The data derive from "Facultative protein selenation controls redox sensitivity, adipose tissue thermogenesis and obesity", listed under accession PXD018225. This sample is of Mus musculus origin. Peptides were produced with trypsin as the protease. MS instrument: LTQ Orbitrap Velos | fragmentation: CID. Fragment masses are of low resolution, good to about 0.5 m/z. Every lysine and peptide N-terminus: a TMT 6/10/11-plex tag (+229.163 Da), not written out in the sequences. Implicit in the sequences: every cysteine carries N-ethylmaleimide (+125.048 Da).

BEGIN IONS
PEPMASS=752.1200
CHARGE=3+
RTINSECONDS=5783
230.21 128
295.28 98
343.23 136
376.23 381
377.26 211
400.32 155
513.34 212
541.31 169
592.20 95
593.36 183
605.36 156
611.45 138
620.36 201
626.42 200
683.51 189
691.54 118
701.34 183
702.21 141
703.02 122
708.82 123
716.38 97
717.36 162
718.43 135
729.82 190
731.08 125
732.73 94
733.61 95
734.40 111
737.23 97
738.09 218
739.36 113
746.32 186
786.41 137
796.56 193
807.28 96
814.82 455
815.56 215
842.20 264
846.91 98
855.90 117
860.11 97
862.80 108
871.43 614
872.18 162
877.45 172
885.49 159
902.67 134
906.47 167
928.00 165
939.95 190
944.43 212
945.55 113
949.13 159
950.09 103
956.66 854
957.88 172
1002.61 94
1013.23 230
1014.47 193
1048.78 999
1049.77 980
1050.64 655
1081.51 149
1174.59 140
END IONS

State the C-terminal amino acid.
Lysine [K].

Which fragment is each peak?
- y3 2+, 295.28
- b1, 343.23
- y1, 376.23
- b2, 400.32
- b3, 513.34
- b9-H2O 2+, 611.45
- b9 2+, 620.36
- b4, 626.42
- b5, 683.51
- y4, 718.43
- y10 2+, 729.82
- p-H2O 3+, 746.32
- y11 2+, 786.41
- b6, 796.56
- y12 2+, 814.82
- y13 2+, 871.43
- y6-NH3, 885.49
- y6, 902.67
- y14 2+, 928.00
- b15 2+, 939.95
- y15 2+, 956.66

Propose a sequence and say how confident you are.
LGILGLCNTLAIEGRK
Confidence: confident
Not ruled out: nothing close